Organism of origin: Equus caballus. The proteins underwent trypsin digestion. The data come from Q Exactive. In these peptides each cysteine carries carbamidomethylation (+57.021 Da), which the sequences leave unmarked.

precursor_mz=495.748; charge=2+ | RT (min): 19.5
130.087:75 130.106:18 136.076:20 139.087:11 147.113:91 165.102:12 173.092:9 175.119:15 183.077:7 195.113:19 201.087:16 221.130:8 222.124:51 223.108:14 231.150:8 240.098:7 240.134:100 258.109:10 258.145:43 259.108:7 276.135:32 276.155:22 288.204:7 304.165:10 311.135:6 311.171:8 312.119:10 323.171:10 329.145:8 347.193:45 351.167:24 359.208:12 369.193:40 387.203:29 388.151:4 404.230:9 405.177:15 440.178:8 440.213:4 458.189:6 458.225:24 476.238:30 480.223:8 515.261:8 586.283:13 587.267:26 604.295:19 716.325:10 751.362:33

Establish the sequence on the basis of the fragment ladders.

Given a precursor m/z of 495.748 and a charge of 2+, the neutral mass equals 989.481 Da.

y series, C-terminal end first, starting from the mass of water plus a proton (19.018):
y1 147.113: +128.095 = K
y2 276.155: +129.042 = E
y3 347.193: +71.038 = A
y4 476.238: +129.045 = E
y5 604.295: +128.057 = Q
y6 751.362: +147.067 = F
Taking the last y ion from MH+ leaves 239.13 = an open gap

b fragments, read from the N-terminus, starting with one proton (1.007):
b? 240.134: +239.127 = an open gap
b? 387.203: +147.069 = F
b? 515.261: +128.058 = Q

That gives [gap 239.127]FQEAEK; these steps do not settle the rest.

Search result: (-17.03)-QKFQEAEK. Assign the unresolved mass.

239.127 = (-17.03)-QK (calculated 239.127)
Its calculated mass is 989.482 Da, and the precursor gives 989.481.

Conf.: confident, 99%
Explained peaks: 130.09 [y1-NH3] | 147.11 [y1] | 173.09 [int. EA-CO] | 183.08 [int. EA-H2O] | 201.09 [int. EA] | 222.12 [b2-H2O] | 223.11 [b2-NH3] | 240.10 [int. QE-H2O] | 240.13 [b2] | 258.11 [int. QE] | 258.15 [y2-H2O] | 276.14 [int. FQ] | 276.16 [y2] | 311.14 [int. QEA-H2O] | 329.15 [int. QEA] | 347.19 [y3] | 359.21 [a3] | 369.19 [b3-H2O] | 387.20 [b3] | 404.23 [int. KFQ] | 405.18 [int. FQE] | 458.19 [int. QEAE] | 458.23 [y4-H2O] | 476.24 [y4] | 515.26 [b4] | 586.28 [y5-H2O] | 587.27 [y5-NH3] | 604.30 [y5] | 751.36 [y6]